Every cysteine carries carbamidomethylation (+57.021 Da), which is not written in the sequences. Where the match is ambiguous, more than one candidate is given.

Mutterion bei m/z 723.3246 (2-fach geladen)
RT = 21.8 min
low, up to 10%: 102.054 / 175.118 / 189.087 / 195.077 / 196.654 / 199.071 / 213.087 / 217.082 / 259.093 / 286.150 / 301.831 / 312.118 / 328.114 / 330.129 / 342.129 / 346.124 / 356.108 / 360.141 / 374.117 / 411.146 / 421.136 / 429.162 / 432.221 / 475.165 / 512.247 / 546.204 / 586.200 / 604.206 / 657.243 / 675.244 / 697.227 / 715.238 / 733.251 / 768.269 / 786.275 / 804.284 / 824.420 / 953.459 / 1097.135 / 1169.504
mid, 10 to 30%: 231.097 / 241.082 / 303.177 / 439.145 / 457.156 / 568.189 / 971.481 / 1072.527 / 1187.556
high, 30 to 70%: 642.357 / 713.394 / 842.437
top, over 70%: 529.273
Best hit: EEDTEEALPEQR
Match confidence: firm
Mods: none
Molecular formula: C58H92N16O27
Monoisotopic mass: 1444.6318 Da
Mass error: +2.0 ppm
Intensity explained: 87%
Bonds covered: 10 of 11
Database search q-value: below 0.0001
From protein: Nudix hydrolase domain-containing protein (SMACR_08825, A0A8S8ZEF6)
Protein positions: 217-228
Taxon: Sordaria macrospora
Order not shown by the fragments: none
Marked peaks: y1 (175.118), y2 (303.177), y3 (432.221), y4 (529.273), y5 (642.357), y6 (713.394), y7 (842.437), y8 (971.481), y9 (1072.527), y10 (1187.556), b2 (259.093), b3 (374.117), b4 (475.165), b5 (604.206), b6 (733.251), b7 (804.284), y2-NH3 (286.150), y4-NH3 (512.247), y7-H2O (824.420), y8-H2O (953.459), b2-H2O (241.082), b3-H2O (356.108), b4-H2O (457.156), b5-H2O (586.200), b6-H2O (715.238), b7-H2O (786.275), a1 (102.054), a2 (231.097), a3 (346.124), int DT-CO (189.087), int DT-H2O (199.071), int DT (217.082), int EEA-H2O (312.118), int EEA (330.129), int TEE-H2O (342.129), int TEE (360.141)

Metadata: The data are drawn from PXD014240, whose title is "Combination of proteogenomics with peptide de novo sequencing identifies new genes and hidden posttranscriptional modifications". Material from Sordaria macrospora was analysed. Conditions of this sample: strain: R19027 (wild type); genotype: wild type; genome: PRJNA391581; material: mycelium; time: 7 days; medium: BMM liquid medium; method: trypsin digestion, pH 8. Digested with trypsin.